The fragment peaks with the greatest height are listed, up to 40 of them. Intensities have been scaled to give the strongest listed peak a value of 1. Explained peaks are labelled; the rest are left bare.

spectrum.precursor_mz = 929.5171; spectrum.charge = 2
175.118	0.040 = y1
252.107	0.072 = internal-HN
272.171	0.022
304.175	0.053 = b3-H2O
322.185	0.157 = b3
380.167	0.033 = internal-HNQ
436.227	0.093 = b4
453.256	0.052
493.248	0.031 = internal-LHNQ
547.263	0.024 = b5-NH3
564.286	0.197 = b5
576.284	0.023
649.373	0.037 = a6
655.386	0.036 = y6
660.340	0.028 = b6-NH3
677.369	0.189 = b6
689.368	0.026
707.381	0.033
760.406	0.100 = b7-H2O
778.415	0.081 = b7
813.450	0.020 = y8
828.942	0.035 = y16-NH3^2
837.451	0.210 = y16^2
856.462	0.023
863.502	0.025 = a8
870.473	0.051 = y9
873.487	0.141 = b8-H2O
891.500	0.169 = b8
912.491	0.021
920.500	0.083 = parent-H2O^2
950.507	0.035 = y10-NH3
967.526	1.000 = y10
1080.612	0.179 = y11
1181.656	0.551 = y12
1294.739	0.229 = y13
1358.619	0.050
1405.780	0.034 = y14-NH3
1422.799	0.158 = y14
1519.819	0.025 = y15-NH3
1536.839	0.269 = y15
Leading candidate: ALHNQITLPGGTGPVQVR (confidence 99%)
PTMs: none | Formula: C81H136N26O24 | Mass error: -1.3 ppm | Bonds covered: 11 of 17 | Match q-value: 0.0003 | Measured neutral mass: 1857.020 Da

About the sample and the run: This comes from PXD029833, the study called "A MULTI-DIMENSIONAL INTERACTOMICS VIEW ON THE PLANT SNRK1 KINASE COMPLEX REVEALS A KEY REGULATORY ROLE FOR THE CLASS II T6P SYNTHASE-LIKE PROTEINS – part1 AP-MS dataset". The sample was taken from Arabidopsis thaliana. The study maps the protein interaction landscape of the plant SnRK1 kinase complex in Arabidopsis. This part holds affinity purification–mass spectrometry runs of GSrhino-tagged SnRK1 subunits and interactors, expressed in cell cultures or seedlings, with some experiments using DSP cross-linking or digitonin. Peptides were generated by digestion with trypsin.